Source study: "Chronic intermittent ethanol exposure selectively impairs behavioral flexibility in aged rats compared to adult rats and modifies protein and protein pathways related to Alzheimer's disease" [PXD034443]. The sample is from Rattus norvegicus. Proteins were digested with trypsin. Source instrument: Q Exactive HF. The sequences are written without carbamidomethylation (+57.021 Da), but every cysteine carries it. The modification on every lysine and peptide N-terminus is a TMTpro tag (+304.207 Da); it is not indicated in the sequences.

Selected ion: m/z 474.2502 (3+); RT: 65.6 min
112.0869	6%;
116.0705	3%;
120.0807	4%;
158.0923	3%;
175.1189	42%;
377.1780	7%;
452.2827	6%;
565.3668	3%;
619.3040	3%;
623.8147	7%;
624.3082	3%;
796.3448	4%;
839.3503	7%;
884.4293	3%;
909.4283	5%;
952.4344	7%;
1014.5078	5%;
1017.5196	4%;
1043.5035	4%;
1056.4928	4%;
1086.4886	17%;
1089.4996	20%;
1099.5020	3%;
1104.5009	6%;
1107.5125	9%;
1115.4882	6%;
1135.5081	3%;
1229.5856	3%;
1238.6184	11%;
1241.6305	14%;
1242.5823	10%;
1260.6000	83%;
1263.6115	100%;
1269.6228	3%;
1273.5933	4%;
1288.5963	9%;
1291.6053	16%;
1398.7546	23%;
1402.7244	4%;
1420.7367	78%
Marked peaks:
| m/z | ion |
|---|---|
| 175.1189 | y1 |
| 377.1780 | y3 |
| 452.2827 | b1 |
| 565.3668 | b2 |
| 158.0923 | y1-NH3 |
| 839.3503 | y7-NH3 |
| 952.4344 | y8-NH3 |
| 1229.5856 | b8-NH3 |
| 1420.7367 | prec |
| 112.0869 | immonium R-NH3 |
| 120.0807 | immonium F |
Ranked matches: {"FLSQIESDR with a sodium ion in place of a proton (+21.982 Da); the site is not settled": "low, 40%"}